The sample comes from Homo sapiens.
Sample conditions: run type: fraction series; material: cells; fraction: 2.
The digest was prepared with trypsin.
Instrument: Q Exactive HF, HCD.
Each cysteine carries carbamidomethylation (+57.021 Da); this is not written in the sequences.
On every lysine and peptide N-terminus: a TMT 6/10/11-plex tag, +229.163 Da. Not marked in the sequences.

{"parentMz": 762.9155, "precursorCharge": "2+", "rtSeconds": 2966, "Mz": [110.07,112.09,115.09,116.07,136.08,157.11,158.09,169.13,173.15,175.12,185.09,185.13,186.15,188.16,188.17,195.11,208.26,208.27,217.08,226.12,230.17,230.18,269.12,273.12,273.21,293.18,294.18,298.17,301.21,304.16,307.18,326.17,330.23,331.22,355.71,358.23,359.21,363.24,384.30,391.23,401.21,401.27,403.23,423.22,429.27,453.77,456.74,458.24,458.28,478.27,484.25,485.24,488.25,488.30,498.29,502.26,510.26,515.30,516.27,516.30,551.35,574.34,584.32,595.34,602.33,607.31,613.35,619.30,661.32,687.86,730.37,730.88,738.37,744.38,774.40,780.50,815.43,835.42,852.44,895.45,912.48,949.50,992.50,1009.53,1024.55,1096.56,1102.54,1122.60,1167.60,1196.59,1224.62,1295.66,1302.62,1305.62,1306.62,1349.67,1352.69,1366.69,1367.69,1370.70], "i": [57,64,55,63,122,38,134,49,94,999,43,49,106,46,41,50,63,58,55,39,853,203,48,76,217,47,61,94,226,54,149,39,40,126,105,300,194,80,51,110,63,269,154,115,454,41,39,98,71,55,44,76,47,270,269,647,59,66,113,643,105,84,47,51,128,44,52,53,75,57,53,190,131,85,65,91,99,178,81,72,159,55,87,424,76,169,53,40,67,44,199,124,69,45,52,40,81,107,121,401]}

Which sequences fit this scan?
AGASPPPVSELDR (99%)

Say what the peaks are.
imm(R-NH3) (112.09); y1-H2O (157.11); y1-NH3 (158.09); y1 (175.12); internal SP (185.09); internal PP (195.11); internal SE (217.08); cleaved tag (230.17); y2-NH3 (273.12); a1 (273.21); internal PPV (294.18); b1 (301.21); a2 (330.23); b2 (358.23); internal PPPV (391.23); a3 (401.27); y3 (403.23); b3 (429.27); y8²⁺ (456.74); internal PPPVS (478.27); a4 (488.30); b4-H2O (498.29); internal PPVSE (510.26); b4 (516.30); b5-H2O (595.34); internal PPPVSE (607.31); b5 (613.35); y5 (619.30); y7 (815.43); y8-NH3 (895.45); y8 (912.48); y9-NH3 (992.50); y9 (1009.53); y10 (1096.56); b10 (1122.60); y11 (1167.60); y12 (1224.62)